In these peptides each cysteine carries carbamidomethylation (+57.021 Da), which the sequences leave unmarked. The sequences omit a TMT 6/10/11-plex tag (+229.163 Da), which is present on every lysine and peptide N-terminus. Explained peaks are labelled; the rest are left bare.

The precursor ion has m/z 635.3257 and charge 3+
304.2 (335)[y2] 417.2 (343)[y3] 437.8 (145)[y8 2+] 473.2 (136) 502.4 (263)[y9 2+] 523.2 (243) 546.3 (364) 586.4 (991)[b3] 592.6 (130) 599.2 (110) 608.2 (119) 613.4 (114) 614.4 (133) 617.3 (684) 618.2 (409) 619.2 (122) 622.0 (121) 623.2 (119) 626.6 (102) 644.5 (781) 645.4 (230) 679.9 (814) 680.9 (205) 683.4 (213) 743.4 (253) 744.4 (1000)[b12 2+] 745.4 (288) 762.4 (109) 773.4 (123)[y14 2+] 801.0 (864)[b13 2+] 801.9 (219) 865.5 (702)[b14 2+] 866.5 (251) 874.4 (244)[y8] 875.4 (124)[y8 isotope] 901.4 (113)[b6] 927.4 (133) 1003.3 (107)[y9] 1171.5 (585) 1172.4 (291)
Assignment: EVQMALEEAEGALER
Estimated probability: 98%
Molecular formula: C77[13C]4H135N20[15N]O29S
Matched intensity: 42%
From protein: Myosin heavy chain 15 (MYH15, A0A3Q1LL07)
Cleavage: one end was not made by the enzyme

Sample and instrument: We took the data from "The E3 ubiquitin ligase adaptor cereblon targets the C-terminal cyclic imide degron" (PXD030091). Organisms in this study: Homo sapiens and Bos taurus. Experimental condition: strain: MM.1S; material: cells. The digestion used trypsin. Setup: Orbitrap Fusion Lumos, CID. Fragment m/z values are accurate only to about 0.5.